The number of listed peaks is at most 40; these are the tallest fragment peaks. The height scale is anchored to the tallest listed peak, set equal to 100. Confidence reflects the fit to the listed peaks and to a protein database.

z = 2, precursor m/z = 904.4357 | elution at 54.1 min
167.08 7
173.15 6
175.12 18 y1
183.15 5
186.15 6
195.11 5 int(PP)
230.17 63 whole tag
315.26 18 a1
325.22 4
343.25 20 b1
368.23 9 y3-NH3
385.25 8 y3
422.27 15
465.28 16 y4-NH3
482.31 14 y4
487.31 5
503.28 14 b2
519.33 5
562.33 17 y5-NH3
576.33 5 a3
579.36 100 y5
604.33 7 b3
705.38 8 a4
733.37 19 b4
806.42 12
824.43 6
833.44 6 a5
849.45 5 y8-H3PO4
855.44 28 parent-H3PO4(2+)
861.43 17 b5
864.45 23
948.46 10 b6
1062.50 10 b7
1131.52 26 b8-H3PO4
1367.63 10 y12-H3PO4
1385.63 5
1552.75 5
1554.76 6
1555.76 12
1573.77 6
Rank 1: [TMT6plex]-IC[Carbamidomethyl]TEQSNS[Phospho]PPPIR
Est. probability: 99%
Elemental formula: C70[13C]4H124N20[15N]O27PS; Explained intensity: 78%; From protein: Tyrosine-protein phosphatase non-receptor type 14 (PTPN14, Q15678); Precursor neutral mass: 1806.857 Da; Order not fixed by the main ion series: P11-I12

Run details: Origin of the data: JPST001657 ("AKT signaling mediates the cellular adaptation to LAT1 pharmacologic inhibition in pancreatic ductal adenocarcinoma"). The analysed material came from Homo sapiens. The peptides come from proteins digested with trypsin. The instrument used was Q Exactive.